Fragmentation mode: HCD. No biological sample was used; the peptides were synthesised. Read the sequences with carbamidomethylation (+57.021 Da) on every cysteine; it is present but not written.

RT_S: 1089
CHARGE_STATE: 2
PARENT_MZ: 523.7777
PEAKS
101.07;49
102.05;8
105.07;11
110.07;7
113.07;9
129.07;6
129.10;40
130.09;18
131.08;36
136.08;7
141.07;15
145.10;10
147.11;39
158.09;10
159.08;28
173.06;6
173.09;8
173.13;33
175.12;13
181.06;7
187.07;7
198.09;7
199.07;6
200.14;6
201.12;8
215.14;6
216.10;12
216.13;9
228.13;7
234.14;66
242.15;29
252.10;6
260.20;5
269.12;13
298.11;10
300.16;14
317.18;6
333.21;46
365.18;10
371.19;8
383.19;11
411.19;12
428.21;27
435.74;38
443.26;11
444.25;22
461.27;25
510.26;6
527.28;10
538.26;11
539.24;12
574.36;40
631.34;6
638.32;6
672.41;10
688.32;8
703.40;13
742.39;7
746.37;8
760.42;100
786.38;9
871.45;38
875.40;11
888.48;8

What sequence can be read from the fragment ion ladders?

A neutral mass of 1045.541 Da follows from the precursor at m/z 523.7777 with charge 2+.

The y-ion series, read from the C-terminus, with a start of 19.018 (water plus a proton):
y1 147.11: +128.09 = K
y2 234.14: +87.03 = S
y3 333.21: +99.07 = V
y4 461.27: +128.06 = Q
y5 574.36: +113.09 = L/I
y6 703.40: +129.04 = E
y7 760.42: +57.02 = G
y8 888.48: +128.06 = Q
Last y -> MH+ (whole peptide): 158.07 = a mass that would fit A + S, or G + T

Result: [gap 158.07]QGELQVSK, incomplete where a mass is shown. Any L could be I.

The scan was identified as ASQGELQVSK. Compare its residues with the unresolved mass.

AS accounts for the 158.07 gap (calc. 158.069).
Total: 1045.540 Da calculated, 1045.541 Da from the precursor.

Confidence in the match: almost certain
Labelled peaks:
| m/z | ion |
|---|---|
| 101.07 | imm Q |
| 102.05 | imm E |
| 129.10 | y1-H2O |
| 130.09 | y1-NH3 |
| 131.08 | a2 |
| 141.07 | b2-H2O |
| 147.11 | y1 |
| 159.08 | b2 |
| 187.07 | GE internal |
| 198.09 | SQ-H2O internal |
| 200.14 | QV-CO internal |
| 216.10 | SQ internal |
| 216.13 | y2-H2O |
| 228.13 | QV internal |
| 234.14 | y2 |
| 242.15 | LQ internal |
| 269.12 | b3-H2O |
| 300.16 | GEL internal |
| 333.21 | y3 |
| 371.19 | ELQ internal |
| 428.21 | QGEL internal |
| 435.74 | y8-H2O(2+) |
| 443.26 | y4-H2O |
| 444.25 | y4-NH3 |
| 461.27 | y4 |
| 574.36 | y5 |
| 703.40 | y6 |
| 760.42 | y7 |
| 871.45 | y8-NH3 |
| 888.48 | y8 |